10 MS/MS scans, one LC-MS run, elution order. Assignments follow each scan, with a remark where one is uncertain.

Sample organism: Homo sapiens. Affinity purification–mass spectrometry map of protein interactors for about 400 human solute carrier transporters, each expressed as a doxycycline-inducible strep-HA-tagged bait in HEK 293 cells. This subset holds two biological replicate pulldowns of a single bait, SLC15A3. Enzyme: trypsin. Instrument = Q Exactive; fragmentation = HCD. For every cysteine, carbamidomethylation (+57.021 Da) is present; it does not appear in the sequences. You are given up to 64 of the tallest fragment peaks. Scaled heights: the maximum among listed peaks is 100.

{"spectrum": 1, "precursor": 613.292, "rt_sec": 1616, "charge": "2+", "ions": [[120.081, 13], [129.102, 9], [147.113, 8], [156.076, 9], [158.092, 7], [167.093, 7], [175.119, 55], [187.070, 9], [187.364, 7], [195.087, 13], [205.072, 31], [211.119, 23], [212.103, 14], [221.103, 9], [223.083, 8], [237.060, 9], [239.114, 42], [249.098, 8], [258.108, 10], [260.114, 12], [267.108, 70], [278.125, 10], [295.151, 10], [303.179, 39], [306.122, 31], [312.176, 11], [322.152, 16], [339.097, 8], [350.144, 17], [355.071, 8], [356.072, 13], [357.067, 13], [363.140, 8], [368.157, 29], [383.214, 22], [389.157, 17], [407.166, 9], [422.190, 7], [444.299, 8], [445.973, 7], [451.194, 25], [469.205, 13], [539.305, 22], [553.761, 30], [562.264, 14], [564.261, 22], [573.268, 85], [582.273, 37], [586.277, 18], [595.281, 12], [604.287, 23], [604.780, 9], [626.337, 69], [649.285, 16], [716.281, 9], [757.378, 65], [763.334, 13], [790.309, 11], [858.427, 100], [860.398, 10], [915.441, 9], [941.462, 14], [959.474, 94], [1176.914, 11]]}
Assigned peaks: 158.092 [y1-NH3], 175.119 [y1], 239.114 [a2], 249.098 [b2-H2O], 267.108 [b2], 295.151 [y2-NH3], 312.176 [y2], 350.144 [b3-H2O], 368.157 [b3], 383.214 [y3], 422.190 [b8^2+], 451.194 [b4-H2O], 469.205 [b4], 539.305 [y5], 604.287 [prec-H2O^2+], 604.780 [prec-NH3^2+], 626.337 [y6], 757.378 [y7], 858.427 [y8], 941.462 [y9-H2O], 959.474 [y9]
Ranked matches:
1. [Formyl]-THTTMSGVAHR - 75%
2. T[Formyl]HTTMSGVAHR - 15%
Same sequence; the site is what is uncertain.
Precursor neutral mass: 1224.569 Da

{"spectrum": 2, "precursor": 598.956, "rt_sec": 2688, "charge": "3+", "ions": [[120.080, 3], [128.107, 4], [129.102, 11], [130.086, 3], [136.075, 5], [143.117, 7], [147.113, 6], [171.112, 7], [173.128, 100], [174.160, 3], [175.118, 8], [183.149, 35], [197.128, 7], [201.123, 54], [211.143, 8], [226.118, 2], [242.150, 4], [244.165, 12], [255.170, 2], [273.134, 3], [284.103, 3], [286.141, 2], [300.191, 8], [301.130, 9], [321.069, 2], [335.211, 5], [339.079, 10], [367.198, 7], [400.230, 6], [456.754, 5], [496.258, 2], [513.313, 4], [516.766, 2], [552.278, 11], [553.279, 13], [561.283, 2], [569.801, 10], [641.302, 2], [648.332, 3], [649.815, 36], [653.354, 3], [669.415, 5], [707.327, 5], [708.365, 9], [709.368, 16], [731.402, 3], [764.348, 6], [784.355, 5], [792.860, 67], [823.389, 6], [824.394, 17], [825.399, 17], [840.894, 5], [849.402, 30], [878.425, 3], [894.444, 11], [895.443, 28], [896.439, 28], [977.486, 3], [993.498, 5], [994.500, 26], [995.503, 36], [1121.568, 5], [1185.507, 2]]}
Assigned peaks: 175.118 [y1], 183.149 [a2], 211.143 [b2], 335.211 [y5^2+], 400.230 [y3], 456.754 [y7^2+], 513.313 [y4], 561.283 [y9-NH3^2+], 569.801 [y9^2+], 641.302 [y10-NH3^2+], 649.815 [y10^2+], 669.415 [y5], 707.327 [y11^2+], 764.348 [y12^2+], 784.355 [y13-NH3^2+], 792.860 [y13^2+], 840.894 [y14-NH3^2+], 849.402 [y14^2+], 1121.568 [y9-NH3]
Ranked matches:
1. PLGNDCPEQDRLPQR - 99%
Intensity explained: 32%
Precursor neutral mass: 1793.846 Da
Cleavage: one end was not made by the enzyme
Order not shown by the fragments: P7-E8, Q9-D10, P13-Q14

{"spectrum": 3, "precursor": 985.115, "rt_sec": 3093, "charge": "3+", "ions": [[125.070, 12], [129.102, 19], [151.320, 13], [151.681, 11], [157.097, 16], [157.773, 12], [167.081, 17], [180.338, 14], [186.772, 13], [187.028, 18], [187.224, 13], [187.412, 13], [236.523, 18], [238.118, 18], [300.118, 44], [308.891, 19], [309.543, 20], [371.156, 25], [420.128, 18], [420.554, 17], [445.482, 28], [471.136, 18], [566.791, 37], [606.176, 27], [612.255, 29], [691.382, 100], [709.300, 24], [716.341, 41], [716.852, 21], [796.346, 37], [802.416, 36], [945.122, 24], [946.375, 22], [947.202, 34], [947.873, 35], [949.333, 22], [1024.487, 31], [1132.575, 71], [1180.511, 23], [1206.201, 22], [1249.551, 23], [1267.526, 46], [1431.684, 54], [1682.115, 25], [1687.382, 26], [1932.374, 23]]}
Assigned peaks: 129.102 [y1-H2O], 612.255 [b5], 1024.487 [y18^2+]
Ranked matches:
1. VFDYSEYWEGARGLYAAFDCTATMK as its M+2 isotope - 60%
2. SPGEGPSPSPMDQPSAPSDPTDQPPAAHAK - 15%
The evidence is split between these peptides.
Precursor neutral mass: 2952.323 Da (M+2 peak)

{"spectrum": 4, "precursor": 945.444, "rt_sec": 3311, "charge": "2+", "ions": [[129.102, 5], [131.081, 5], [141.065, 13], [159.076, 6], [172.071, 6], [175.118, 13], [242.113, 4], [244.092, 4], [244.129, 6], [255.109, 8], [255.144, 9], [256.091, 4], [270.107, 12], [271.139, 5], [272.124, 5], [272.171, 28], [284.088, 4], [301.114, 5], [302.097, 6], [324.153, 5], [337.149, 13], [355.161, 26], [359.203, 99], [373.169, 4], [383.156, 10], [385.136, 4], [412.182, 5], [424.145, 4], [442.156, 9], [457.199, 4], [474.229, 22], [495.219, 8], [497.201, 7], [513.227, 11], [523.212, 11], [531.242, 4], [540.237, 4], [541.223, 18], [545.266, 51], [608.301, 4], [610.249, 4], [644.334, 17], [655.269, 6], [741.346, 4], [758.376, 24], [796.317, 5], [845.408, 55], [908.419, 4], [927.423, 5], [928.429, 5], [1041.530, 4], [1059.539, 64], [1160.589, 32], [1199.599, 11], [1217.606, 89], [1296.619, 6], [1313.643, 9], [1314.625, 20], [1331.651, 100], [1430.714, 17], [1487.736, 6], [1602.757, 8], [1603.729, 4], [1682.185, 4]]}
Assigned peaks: 131.081 [a2], 141.065 [b2-H2O], 159.076 [b2], 172.071 [int(NG)], 175.118 [y1], 255.144 [y2-NH3], 270.107 [b3-H2O], 271.139 [int(GVN)], 272.124 [int(N[Deamidated]GV)], 272.171 [y2], 284.088 [int(EN[Deamidated]G-H2O)], 302.097 [int(EN[Deamidated]G)], 359.203 [y3], 373.169 [int(VADS)], 385.136 [b4-H2O], 442.156 [b5-H2O], 457.199 [y4-NH3], 474.229 [y4], 541.223 [b6-H2O], 545.266 [y5], 644.334 [y6], 655.269 [b7-H2O], 741.346 [y7-NH3], 758.376 [y7], 845.408 [y8], 908.419 [y18-NH3^2+], 1041.530 [y10-H2O], 1059.539 [y10], 1160.589 [y11], 1199.599 [y12-H2O], 1217.606 [y12], 1313.643 [y13-H2O], 1314.625 [y13-NH3], 1331.651 [y13], 1430.714 [y14], 1487.736 [y15], 1602.757 [y16]
Ranked matches:
1. GTEN[Deamidated]GVNGTLTSNVADSPR - 99%
Intensity explained: 81%
Precursor neutral mass: 1888.873 Da
Order not shown by the fragments: G1-T2, L10-T11

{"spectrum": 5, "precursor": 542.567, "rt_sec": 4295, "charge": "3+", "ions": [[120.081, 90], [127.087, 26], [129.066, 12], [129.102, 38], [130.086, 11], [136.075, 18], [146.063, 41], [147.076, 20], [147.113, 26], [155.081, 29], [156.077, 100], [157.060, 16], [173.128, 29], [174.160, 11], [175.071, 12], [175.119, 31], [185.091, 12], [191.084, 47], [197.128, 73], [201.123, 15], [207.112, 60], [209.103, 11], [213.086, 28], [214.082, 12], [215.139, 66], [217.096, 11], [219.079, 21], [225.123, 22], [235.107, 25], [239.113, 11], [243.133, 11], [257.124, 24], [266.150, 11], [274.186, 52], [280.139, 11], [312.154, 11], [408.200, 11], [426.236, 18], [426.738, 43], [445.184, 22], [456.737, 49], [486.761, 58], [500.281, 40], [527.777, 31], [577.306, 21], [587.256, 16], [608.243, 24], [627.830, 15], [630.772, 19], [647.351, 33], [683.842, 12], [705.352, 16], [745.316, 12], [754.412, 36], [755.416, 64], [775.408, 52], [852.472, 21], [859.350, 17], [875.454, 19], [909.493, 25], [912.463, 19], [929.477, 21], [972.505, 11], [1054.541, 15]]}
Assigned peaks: 120.081 [immonium F], 129.066 [y2^2+], 136.075 [immonium Y], 156.077 [y1], 191.084 [a2], 219.079 [b2], 239.113 [y2-H2O], 257.124 [y2], 445.184 [y4], 587.256 [y10^2+], 608.243 [y5], 630.772 [y11^2+], 859.350 [y7]
Ranked matches:
1. MSFSSNLNHYGMTH - 99%
Intensity explained: 24%
Precursor neutral mass: 1624.679 Da
Cleavage: one end was not made by the enzyme
Order not shown by the fragments: M1-S2, S5-L7, N8-H9, G11-M12

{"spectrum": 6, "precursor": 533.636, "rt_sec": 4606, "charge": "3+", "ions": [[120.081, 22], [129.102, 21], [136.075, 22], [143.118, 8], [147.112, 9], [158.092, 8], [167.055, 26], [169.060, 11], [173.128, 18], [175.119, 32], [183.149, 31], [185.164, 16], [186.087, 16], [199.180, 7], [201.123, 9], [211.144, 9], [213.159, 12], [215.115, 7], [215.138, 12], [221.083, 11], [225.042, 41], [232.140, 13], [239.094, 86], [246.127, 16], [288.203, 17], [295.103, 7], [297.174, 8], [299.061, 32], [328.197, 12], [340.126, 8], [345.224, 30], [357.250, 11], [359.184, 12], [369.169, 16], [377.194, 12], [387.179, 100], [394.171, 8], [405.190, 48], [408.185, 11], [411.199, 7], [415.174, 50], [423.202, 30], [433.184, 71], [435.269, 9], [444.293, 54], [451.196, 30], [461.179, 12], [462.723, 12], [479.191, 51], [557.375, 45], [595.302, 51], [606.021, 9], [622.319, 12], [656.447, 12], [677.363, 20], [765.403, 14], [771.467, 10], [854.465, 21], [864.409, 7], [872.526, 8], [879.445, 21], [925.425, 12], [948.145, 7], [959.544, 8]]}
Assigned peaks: 158.092 [y1-NH3], 175.119 [y1], 215.115 [y2-NH3], 232.140 [y2], 328.197 [y3-NH3], 345.224 [y3], 411.199 [b4-H2O], 444.293 [y4], 462.723 [b9-H2O^2+], 557.375 [y5], 622.319 [b6-NH3], 656.447 [y6], 771.467 [y7], 872.526 [y8], 925.425 [b9-NH3], 959.544 [y9]
Ranked matches:
1. QDGKPISTDVIVLGR as its M+1 isotope - 98%
Intensity explained: 20%
Precursor neutral mass: 1597.886 Da (M+1 peak)
Order not shown by the fragments: Q1-I6

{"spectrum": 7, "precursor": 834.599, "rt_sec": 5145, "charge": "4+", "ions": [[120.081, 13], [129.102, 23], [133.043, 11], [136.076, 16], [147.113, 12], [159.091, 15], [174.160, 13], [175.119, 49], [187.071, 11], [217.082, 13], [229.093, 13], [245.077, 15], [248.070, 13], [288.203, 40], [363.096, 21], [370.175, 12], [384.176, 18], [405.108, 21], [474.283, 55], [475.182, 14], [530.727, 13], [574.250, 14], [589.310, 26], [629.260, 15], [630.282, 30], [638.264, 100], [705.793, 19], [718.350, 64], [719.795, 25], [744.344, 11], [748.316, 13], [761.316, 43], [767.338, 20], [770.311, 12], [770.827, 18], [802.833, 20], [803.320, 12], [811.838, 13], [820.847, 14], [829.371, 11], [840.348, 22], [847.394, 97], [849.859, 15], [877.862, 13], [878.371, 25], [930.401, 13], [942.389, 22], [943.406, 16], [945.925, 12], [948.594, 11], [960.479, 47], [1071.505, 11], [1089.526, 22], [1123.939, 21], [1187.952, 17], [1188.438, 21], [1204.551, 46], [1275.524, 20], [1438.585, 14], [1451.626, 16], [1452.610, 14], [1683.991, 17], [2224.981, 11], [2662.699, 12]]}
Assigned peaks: 133.043 [immonium C(cam)], 136.076 [immonium Y], 159.091 [immonium W], 175.119 [y1], 187.071 [int(GE)], 217.082 [int(TD)], 245.077 [int(DE)], 248.070 [int(SC)], 288.203 [y2], 363.096 [int(SCD)], 370.175 [b3-NH3], 384.176 [b6^2+], 405.108 [int(CDE)], 474.283 [y3], 589.310 [y4], 629.260 [b10-H2O^2+], 630.282 [b5], 638.264 [b10^2+], 718.350 [y5], 719.795 [b11^2+], 761.316 [b12-H2O^2+], 767.338 [b6], 770.311 [b12^2+], 811.838 [b13-H2O^2+], 820.847 [b13^2+], 829.371 [y6-H2O], 840.348 [b14-H2O^2+], 847.394 [y6], 877.862 [b15^2+], 878.371 [b15^2+ isotope], 930.401 [b7], 942.389 [b16^2+], 960.479 [y7], 1071.505 [y8-H2O], 1089.526 [y8], 1187.952 [b20^2+], 1204.551 [y9], 1275.524 [b10], 1438.585 [b11], 1451.626 [y11]
Ranked matches:
1. RTEQDHYETDYTTGGESCDELEEDWIR as its M+1 isotope - 99%
Intensity explained: 75%
Precursor neutral mass: 3334.367 Da (M+1 peak)
Order not shown by the fragments: R1-D5, E8-D10, S17-C18

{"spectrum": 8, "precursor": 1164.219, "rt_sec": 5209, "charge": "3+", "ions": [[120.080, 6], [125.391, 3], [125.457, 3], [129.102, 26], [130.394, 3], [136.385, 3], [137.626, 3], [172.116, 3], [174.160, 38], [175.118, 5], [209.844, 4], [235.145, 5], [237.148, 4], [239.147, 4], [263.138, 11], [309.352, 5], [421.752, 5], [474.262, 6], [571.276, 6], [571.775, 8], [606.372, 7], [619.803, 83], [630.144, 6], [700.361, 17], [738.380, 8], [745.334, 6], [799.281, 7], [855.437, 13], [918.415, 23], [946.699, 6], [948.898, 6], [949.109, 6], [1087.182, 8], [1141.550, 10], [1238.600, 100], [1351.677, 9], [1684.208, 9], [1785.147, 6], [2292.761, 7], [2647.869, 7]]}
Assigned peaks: 120.080 [immonium F], 175.118 [y1], 235.145 [a2], 263.138 [b2], 474.262 [y4], 571.276 [y10^2+], 571.775 [y10^2+ isotope], 619.803 [y11^2+], 700.361 [y6], 1141.550 [y10], 1238.600 [y11], 1351.677 [y12]
Ranked matches:
1. VYIEDDIKDNSNVSNNNGFIPPNETPEEAVR as its M+1 isotope - 50%
2. VYIEDDIKDNSNVSNNN[Deamidated]GFIPPNETPEEAVR - 5%
A deamidated peptide is hard to tell from a heavier isotope of the unmodified one.
Precursor neutral mass: 3489.635 Da (M+1 peak)

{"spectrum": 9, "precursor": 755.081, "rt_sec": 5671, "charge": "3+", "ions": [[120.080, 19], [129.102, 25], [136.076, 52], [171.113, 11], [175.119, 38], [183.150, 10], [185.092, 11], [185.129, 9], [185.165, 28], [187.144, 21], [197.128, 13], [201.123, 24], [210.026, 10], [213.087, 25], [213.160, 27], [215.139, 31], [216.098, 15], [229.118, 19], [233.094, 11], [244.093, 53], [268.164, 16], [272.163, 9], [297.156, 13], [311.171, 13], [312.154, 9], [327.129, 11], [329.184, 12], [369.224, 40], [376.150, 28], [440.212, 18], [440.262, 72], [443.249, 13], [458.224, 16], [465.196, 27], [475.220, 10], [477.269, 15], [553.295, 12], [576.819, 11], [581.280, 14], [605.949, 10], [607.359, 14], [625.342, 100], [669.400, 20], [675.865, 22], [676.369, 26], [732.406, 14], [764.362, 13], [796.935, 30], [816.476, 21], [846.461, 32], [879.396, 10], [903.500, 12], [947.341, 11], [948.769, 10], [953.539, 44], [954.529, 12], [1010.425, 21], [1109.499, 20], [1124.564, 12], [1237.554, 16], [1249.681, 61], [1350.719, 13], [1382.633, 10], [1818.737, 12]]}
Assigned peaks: none made
Ranked matches: no reliable match
Precursor neutral mass: 2262.221 Da

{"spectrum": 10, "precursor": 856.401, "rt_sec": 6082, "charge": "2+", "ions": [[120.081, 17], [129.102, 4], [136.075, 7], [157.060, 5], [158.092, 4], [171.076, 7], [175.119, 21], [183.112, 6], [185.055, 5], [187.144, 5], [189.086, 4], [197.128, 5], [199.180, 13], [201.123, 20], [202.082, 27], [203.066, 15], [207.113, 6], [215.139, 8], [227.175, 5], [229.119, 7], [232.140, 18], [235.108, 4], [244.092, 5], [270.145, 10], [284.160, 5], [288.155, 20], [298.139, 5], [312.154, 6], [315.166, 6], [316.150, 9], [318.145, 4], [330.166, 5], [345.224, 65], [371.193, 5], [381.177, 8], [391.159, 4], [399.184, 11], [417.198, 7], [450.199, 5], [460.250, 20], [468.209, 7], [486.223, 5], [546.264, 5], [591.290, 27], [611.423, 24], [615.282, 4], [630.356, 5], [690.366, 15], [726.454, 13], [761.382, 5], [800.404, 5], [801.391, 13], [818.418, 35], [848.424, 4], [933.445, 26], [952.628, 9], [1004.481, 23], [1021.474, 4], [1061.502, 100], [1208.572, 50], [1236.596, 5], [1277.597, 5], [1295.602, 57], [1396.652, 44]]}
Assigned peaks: 120.081 [immonium F], 158.092 [y1-NH3], 171.076 [int(TS-H2O)], 175.119 [y1], 185.055 [b2-H2O], 187.144 [int(LT-CO)], 189.086 [int(TS)], 197.128 [int(LT-H2O)], 201.123 [int(N[Deamidated]L-CO)], 203.066 [b2], 207.113 [int(SF-CO)], 215.139 [int(LT)], 229.119 [int(N[Deamidated]L)], 232.140 [y2], 235.108 [int(SF)], 244.092 [int(DQ)], 288.155 [a3], 298.139 [b3-H2O], 312.154 [int(N[Deamidated]LT-H2O)], 316.150 [b3], 330.166 [int(N[Deamidated]LT)], 345.224 [y3], 391.159 [int(FGAD)], 399.184 [b4-H2O], 417.198 [b4], 460.250 [y4], 486.223 [b5-H2O], 591.290 [y5], 690.366 [y6], 800.404 [y7-H2O], 801.391 [y7-NH3], 818.418 [y7], 933.445 [y8], 1004.481 [y9], 1061.502 [y10], 1208.572 [y11], 1277.597 [y12-H2O], 1295.602 [y12], 1396.652 [y13]
Ranked matches:
1. SN[Deamidated]LTSFGADQVMDLGR - 95%
Intensity explained: 79%
Precursor neutral mass: 1710.787 Da
Order not shown by the fragments: S1-N2